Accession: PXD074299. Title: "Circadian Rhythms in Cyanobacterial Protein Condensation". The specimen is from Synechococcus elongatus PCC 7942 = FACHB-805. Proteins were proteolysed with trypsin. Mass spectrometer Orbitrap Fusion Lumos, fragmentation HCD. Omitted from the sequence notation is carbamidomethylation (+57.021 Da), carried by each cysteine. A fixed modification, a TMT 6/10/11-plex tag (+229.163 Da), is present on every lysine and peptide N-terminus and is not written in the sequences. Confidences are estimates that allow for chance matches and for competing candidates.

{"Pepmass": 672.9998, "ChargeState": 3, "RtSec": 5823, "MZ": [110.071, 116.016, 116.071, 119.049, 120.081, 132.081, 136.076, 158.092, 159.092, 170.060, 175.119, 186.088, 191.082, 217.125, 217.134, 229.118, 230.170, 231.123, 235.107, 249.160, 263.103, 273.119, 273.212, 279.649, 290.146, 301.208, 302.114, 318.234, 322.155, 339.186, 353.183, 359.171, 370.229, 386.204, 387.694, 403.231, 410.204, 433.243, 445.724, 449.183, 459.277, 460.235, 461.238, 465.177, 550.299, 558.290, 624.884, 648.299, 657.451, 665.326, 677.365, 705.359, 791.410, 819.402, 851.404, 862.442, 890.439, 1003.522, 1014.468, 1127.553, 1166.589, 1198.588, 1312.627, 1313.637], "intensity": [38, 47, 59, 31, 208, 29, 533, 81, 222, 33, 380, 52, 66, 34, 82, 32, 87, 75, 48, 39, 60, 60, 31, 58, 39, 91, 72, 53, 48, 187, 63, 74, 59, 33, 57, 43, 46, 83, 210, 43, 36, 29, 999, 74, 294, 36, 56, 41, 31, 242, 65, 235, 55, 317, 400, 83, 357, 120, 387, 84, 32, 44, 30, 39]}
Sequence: ACPFNALYWDFLDR
Conf.: 0.99
PTMs: only the fixed ones
Elemental formula: C92[13C]4H134N21[15N]O24S
Calculated mass: 2015.9767 Da
Intensity explained: 81%
Backbone bonds with an ion: 13 of 13
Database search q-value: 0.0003
Identified fragments:
F immonium 120.081
Y immonium 136.076
y1-17 158.092
W immonium 159.092
y1 175.119
internal-NA 186.088
internal-LD 229.118
whole tag 230.170
internal-DF-28 235.107
internal-DF 263.103
y2-17 273.119
a1 273.212
y2 290.146
b1 301.208
internal-WD 302.114
internal-PFN 359.171
y3-17 386.204
y3 403.231
a2 433.243
internal-WDF 449.183
b2 461.238
internal-YWD 465.177
y4 550.299
b3 558.290
y5-17 648.299
y5 665.326
a4 677.365
b4 705.359
a5 791.410
b5 819.402
y6 851.404
a6 862.442
b6 890.439
b7 1003.522
y7 1014.468
y8 1127.553
b8 1166.589
y9 1198.588
y10 1312.627
y10 isotope 1313.637